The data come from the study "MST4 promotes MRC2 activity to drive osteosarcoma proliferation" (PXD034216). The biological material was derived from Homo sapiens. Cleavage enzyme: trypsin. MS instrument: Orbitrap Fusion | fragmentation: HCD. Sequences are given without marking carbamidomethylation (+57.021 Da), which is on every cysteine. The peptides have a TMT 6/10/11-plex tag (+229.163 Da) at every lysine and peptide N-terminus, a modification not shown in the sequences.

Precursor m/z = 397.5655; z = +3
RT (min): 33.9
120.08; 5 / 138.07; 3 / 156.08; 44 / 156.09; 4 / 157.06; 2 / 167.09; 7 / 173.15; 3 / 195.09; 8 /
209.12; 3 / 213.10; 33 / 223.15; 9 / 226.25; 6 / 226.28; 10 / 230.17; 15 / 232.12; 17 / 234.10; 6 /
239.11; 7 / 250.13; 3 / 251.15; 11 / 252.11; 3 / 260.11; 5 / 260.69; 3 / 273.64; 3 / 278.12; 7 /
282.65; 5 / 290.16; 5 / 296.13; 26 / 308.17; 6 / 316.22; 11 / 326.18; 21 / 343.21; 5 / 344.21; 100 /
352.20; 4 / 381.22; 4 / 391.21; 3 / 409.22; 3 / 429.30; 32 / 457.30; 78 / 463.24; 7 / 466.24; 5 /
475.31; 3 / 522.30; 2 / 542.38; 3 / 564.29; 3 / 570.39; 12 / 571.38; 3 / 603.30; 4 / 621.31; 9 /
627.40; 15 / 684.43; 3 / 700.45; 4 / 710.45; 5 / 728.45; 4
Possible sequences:
1) NLLGTHLGH [99%]
Molecular formula: C50[13C]4H88N15[15N]O14 | Precursor error: -2.0 ppm | Bond coverage: 8 of 8 | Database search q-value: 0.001 | Species: Homo sapiens | Cleavage: one end was not made by the enzyme | Residues whose order the peaks leave open: none
Fragment ions: 138.07 y1-H2O | 156.08 y1 | 195.09 y2-H2O | 213.10 y2 | 223.15 internal HL-CO | 230.17 tag ion | 232.12 y4²⁺ | 239.11 internal TH | 251.15 internal HL | 273.64 y5-H2O²⁺ | 278.12 internal GTH-H2O | 282.65 y5²⁺ | 296.13 internal GTH | 308.17 y3-H2O | 316.22 a1 | 326.18 y3 | 344.21 b1 | 352.20 internal THL | 409.22 internal LGTH | 429.30 a2 | 457.30 b2 | 463.24 y4 | 542.38 a3 | 564.29 y5 | 603.30 y6-H2O | 621.31 y6 | 627.40 b4 | 728.45 b5